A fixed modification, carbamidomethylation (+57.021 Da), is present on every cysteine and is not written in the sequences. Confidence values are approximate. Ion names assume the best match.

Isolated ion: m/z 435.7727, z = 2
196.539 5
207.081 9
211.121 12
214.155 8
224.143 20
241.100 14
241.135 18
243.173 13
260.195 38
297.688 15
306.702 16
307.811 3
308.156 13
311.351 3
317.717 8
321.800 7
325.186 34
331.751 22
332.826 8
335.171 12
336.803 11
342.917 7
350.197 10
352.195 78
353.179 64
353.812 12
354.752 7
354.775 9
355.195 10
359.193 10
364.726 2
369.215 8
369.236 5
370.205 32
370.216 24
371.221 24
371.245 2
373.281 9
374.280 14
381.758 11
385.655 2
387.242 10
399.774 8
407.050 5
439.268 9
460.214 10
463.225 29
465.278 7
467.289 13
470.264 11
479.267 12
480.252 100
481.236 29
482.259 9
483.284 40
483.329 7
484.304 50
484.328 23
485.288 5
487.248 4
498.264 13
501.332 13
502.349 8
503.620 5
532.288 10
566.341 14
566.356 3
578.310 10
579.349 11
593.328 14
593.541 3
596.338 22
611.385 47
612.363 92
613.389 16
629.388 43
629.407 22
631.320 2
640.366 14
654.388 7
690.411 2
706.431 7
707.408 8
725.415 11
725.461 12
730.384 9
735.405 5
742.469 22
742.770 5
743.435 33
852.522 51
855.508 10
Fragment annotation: 260.20 (y2 +LK), 373.28 (y3 +L), 501.33 (y4 +Q), 629.41 (y5 +Q), 742.47 (y6 +L), 370.21 (b3 +QLQ), 498.26 (b4 +Q), 243.17 (y2-NH3), 483.33 (y4-H2O), 484.30 (y4-NH3), 612.36 (y5-NH3), 725.46 (y6-NH3), 224.14 (b2-H2O), 352.20 (b3-H2O), 353.18 (b3-NH3), 480.25 (b4-H2O), 481.24 (b4-NH3), 593.33 (b5-H2O), 706.43 (b6-H2O), 707.41 (b6-NH3), 214.16 (a2)
Candidate: QLQQLLK
How sure: 60%
Other candidates: QQLQLLK (prob. 15%); another sequence or form (prob. 25%)
The peaks leave doubt about the order of one residue pair.

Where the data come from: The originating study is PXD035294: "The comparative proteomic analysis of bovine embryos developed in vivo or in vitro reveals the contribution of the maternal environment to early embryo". Sample source (organism): Bos taurus. Sample conditions: material: pool of 4 embryos; time: 4-6 cell stage. Digestion protease: trypsin. Instrument | timsTOF.